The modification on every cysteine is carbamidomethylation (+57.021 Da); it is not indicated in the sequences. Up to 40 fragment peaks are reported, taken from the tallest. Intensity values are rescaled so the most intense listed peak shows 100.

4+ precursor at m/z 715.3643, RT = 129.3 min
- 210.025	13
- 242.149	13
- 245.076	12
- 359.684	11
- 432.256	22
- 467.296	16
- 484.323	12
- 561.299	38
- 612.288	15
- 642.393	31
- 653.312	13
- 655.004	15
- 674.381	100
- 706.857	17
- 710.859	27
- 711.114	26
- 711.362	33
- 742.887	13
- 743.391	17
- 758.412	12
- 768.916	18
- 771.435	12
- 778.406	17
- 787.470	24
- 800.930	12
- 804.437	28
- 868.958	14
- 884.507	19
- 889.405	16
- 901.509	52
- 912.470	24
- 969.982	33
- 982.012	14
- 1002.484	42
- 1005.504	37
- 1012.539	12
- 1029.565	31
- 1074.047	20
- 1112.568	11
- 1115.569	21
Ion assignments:
642.39	y6
771.44	y7
768.92	y13++
804.44	y14++
868.96	y15++
912.47	y16++
969.98	y17++
1005.50	y18++
1112.57	y20++
359.68	b6-H2O++
653.31	b12-NH3++
710.86	p-H2O++++
711.11	p-NH3++++
711.36	p-NH3++++ M+1
Putative IDs: {"QQHLQTLADSEAHRPFDLESGPLLR": "probable, 90%"}
Mods: none
Molecular formula: C124H196N38O40
Calculated monoisotopic mass: 2857.4471 Da
Precursor mass error: -6.6 ppm
Bond coverage: 9 of 24
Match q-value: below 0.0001
Source protein: PvdL (pvdL, Q9I157)

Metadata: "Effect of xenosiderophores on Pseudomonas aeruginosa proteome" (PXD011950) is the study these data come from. Source organism: Pseudomonas aeruginosa PAO1. Recorded for this sample: strain: PAO1; material: cell lysate; medium: iron-starvation medium. Protease used: trypsin. Mass spectrometer used: Q Exactive.